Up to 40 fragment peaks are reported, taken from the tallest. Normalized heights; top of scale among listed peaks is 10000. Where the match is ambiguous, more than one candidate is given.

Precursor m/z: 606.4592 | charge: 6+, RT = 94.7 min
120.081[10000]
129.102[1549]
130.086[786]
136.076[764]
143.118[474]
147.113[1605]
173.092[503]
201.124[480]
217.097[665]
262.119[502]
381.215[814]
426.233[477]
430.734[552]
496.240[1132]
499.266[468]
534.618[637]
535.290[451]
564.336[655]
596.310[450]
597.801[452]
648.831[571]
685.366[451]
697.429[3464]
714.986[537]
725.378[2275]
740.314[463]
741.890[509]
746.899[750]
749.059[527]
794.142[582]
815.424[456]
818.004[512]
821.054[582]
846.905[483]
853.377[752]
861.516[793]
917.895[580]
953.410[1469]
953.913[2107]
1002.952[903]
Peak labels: 120.081 [F immonium] | 953.913 [y16^2 13C] | 147.113 [y1] | 129.102 [y1-H2O] | 953.410 [y16^2] | 496.240 [y4] | 1002.952 [y17^2] | 381.215 [y3] | 130.086 [y1-NH3] | 136.076 [Y immonium] | 853.377 [y14^2] | 746.899 [b13^2] | 917.895 [y15^2] | 262.119 [b2] | 201.124 [internal SL] | 740.314 [y6] | 815.424 [b14^2]
Proposed sequence: FNAEVHRAHIFGLHVAEYMRSLEADDEDSFK (fairly confident)
Modified residues: none
Error: +0.2 ppm
Organism: Trichoplusia ni
Observed mass: 3632.712 Da

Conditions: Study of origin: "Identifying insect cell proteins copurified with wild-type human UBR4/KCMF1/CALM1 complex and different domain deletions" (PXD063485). Species sampled: Trichoplusia ni. The digest was prepared with trypsin. These are HCD spectra acquired on Orbitrap Exploris 480.